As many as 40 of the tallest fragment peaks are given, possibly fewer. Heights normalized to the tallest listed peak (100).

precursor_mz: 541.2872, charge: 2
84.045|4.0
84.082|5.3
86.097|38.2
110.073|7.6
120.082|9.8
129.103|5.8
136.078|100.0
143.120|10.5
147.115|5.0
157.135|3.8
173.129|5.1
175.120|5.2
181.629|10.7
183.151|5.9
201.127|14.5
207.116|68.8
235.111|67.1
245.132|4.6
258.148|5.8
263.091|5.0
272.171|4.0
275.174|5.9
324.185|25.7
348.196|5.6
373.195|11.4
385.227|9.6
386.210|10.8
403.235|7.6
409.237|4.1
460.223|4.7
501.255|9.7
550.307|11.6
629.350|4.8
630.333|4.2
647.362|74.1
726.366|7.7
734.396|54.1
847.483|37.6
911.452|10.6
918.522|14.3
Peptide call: YALSPFQQK
Est. probability: 0.99
Modified residues: none
Matched intensity: 89%
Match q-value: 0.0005
Precursor neutral mass: 1080.560 Da
Ion assignments: y1 (147.115) | y2 (275.174) | y3 (403.235) | y4 (550.307) | y5 (647.362) | y5^2 (324.185) | y6 (734.396) | y7 (847.483) | y8 (918.522) | b2 (235.111) | b3 (348.196) | y1-H2O (129.103) | y2-NH3 (258.148) | y3-H2O (385.227) | y3-NH3 (386.210) | y5-NH3 (630.333) | a2 (207.116) | internal LS-CO (173.129) | internal LS (201.127) | internal PF (245.132) | internal PFQ (373.195) | internal SPFQ (460.223) | internal PFQQ (501.255) | immonium Q-NH3 (84.045) | immonium K-NH3 (84.082) | immonium L/I (86.097) | immonium F (120.082) | immonium Y (136.078)

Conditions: The sample derives from Arabidopsis thaliana. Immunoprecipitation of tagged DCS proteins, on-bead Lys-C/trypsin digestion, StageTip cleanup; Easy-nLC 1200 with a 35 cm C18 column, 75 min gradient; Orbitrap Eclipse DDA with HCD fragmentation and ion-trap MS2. Sample details: genotype: DCS3 overexpression (HA tag); treatment: immunoprecipitation bait DCS3 (HA tag). Proteolytic enzyme: trypsin. Note that fragmentation was by HCD.